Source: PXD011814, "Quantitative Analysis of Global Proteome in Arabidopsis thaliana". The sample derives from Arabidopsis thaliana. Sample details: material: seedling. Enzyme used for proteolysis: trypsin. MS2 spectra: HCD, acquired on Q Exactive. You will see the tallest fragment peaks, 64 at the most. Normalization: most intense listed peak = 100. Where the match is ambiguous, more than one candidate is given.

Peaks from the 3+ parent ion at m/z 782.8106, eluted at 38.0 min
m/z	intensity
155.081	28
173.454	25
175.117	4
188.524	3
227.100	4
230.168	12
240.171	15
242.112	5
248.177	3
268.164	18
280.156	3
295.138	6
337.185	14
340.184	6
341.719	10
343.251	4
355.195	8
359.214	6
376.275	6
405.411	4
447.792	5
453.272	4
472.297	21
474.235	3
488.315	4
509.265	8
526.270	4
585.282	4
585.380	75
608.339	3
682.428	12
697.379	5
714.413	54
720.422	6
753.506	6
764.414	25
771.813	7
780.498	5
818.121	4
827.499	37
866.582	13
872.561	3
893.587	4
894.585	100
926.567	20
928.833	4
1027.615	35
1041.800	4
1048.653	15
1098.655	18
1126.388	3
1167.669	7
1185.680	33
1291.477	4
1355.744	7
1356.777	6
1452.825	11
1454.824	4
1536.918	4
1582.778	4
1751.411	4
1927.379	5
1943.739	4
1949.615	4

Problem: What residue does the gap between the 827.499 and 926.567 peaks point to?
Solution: It works out to 99.068, which fits valine (V) (residue mass 99.068).

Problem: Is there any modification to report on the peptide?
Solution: Yes. What should be reported: a TMT 6/10/11-plex tag on the N-terminus.

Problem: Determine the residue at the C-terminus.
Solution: Arginine, symbol R.

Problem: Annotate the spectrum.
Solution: 894.585 b6 | 585.380 b3 | 714.413 y6 | 827.499 y7 | 1027.615 y9 | 1185.680 y11 | 155.081 internal PG | 472.297 b2 | 926.567 y8 | 268.164 internal LPG | 1098.655 y10 | 1048.653 b8 | 682.428 b4 | 230.168 whole tag | 1452.825 y14 | 355.195 internal PGIS | 1167.669 y11-18 | 340.184 internal LPE | 359.214 b1 | 697.379 y6-17 | 488.315 y4 | 175.117 y1 | 453.272 internal LPEI | 227.100 internal PE

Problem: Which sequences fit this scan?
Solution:
1. (+229.16)-ELLPVLPGISATVLPEILSR (0.99)

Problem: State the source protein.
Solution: Protein kinase domain-containing protein (At3g24190, A0A384KHA5), residues 759 to 778 (other genes whose proteins hold it: 3).

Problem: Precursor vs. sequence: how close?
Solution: By calculation the m/z is 782.8118, which means an error of -1.6 ppm.

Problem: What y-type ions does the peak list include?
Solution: y1, y4, y6, y7, y8, y9, y10, y11 and y14.